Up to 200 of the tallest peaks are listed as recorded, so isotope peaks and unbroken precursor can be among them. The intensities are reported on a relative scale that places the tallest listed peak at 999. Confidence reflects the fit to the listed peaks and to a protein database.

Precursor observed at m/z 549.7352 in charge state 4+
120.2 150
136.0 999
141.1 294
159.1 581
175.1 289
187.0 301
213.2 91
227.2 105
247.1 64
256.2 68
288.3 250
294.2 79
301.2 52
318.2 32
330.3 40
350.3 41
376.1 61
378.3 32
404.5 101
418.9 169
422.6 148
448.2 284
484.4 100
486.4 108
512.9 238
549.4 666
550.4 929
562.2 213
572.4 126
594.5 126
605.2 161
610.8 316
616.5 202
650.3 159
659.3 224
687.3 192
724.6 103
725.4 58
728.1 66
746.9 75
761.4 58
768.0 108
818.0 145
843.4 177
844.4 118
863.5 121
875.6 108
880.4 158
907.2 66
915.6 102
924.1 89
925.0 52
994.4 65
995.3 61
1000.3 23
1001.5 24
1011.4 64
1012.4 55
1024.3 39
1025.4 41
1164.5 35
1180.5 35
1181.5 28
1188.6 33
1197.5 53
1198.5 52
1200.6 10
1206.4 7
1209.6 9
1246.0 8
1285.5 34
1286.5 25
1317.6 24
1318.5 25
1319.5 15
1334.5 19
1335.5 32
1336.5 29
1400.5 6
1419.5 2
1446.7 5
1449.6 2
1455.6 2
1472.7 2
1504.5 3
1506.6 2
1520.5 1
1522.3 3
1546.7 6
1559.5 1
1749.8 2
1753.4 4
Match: GEYPDYHHWMGFNNC[Carbamidomethyl]IR - 99%
Molecular formula: C98H130N28O27S2 | Calculated monoisotopic mass: 2194.9102 Da | Share of listed intensity explained: 42% | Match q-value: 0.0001 | Protein match: Crystallin, gamma MX,-like 2 (crygmxl2, Q4VBU2) | Location: 61-77
Ions assigned: 136.0 immonium Y, 159.1 immonium W, 187.0 b2, 175.1 y1, 448.2 y3, 288.3 y2, 562.2 y4 or b5, 616.5 y14+++, 687.3 b11++, 880.4 y7, 120.2 immonium F, 818.0 y12++ or b13++, 863.5 y7-NH3, 875.6 y13++, 924.1 y14++, 994.4 y8-NH3, 1197.5 y9, 350.3 b3, 1180.5 y9-NH3, 1181.5 y9-NH3 iso1, 1317.6 y10-NH3, 1334.5 y10, 1749.8 y13, 1520.5 b12

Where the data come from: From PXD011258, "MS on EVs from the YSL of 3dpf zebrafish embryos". The specimen is from Danio rerio. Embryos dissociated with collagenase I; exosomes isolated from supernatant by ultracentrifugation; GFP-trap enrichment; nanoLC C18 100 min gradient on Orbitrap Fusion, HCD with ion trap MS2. Sample details: material: extracellular vesicles. Cleaved with trypsin. The fragmentation method was HCD, and the measurements were made on LTQ Orbitrap. Fragments were measured at unit resolution, so match them within 0.5 m/z.